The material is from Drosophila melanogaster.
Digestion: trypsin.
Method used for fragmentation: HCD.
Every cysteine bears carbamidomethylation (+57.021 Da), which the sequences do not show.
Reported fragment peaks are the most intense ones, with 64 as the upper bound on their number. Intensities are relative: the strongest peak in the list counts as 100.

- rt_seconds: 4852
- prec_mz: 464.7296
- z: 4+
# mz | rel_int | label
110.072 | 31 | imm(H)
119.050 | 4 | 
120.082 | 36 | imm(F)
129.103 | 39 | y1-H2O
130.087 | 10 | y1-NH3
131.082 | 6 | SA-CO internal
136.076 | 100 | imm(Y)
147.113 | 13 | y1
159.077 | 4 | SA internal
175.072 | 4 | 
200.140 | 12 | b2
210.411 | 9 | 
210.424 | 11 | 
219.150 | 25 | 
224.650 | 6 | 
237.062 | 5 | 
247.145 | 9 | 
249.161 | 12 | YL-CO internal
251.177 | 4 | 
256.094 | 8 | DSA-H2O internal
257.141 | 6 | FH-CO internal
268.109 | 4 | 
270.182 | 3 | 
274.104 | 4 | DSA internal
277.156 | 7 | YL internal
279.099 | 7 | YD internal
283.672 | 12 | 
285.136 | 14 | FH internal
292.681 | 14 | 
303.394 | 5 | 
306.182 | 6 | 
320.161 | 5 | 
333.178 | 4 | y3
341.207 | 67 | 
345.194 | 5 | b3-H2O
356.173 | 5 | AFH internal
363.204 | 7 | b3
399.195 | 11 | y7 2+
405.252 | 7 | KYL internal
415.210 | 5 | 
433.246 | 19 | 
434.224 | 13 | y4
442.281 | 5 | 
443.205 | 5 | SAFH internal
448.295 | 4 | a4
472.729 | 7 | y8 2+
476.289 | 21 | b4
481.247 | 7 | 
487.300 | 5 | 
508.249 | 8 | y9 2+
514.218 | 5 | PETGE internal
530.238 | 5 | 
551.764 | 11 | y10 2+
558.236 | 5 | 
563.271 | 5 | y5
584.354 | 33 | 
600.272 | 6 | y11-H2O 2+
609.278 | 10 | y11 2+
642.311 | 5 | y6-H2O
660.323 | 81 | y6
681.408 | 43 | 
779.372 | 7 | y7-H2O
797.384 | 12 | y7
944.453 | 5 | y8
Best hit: AKYLYDSAFHPETGEK
Match confidence: confident, 99%
Modified residues: none
Molecular formula: C85H122N20O27
Calculated mass: 1854.8788 Da
Precursor mass error: +5.6 ppm
Share of listed intensity explained: 63%
Bond coverage: 13 of 15
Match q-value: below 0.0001
Protein: Sideroflexin-1-3 (Sfxn1-3, Q9VN13)
Position in protein: 70-85
Order not shown by the fragments: A1-K2, G14-E15